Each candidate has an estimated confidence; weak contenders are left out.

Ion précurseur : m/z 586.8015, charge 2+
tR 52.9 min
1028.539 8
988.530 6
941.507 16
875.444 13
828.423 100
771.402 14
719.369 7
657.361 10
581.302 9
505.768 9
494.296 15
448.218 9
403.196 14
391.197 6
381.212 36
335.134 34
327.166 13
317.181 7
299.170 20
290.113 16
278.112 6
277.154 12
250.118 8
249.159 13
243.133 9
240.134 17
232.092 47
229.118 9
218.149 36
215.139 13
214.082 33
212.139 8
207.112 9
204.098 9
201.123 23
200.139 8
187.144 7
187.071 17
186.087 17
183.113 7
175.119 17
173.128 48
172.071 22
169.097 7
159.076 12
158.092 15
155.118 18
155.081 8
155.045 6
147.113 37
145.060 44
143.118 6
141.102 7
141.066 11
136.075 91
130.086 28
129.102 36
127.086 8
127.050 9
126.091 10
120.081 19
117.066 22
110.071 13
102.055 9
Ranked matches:
  SGSLGNYLYAK (99%)
Mods: none
Formula: C53H81N13O17
Calculated monoisotopic mass: 1171.5873 Da
Intensity explained: 64%
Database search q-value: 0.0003
Neutral mass: 1171.588 Da
Residues whose order the peaks leave open: S1-G2
Ion assignments: {"y1": 147.113, "y2": 218.149, "y3": 381.212, "y4": 494.296, "y5": 657.361, "y6": 771.402, "y7": 828.423, "y8": 941.507, "y9": 1028.539, "b2": 145.060, "b3": 232.092, "y1-H2O": 129.102, "y1-NH3": 130.086, "y2-H2O": 200.139, "y2-NH3": 201.123, "y9-H2O 2+": 505.768, "b2-H2O": 127.050, "b3-H2O": 214.082, "b4-H2O": 327.166, "a2": 117.066, "a3": 204.098, "int(GN)": 172.071, "int(YL-CO)": 249.159, "int(NY-CO)": 250.118, "int(YL)": 277.154, "int(NY)": 278.112, "int(GNY)": 335.134, "int(NYL)": 391.197, "int(LGNY)": 448.218, "Imm-Y": 136.075}

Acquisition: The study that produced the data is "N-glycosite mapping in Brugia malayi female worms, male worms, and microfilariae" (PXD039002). The origin of the sample is Brugia malayi. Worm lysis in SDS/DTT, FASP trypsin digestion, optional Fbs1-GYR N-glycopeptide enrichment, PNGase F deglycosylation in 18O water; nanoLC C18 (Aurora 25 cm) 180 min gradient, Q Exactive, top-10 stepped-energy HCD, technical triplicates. Sample conditions: material: microfilariae; time: microfilariae; treatment: PNGase F deglycosylation in 18O water; extract: total tryptic peptides (no enrichment). The peptides come from proteins digested with trypsin. Tandem mass spectra were obtained on Q Exactive by means of HCD fragmentation.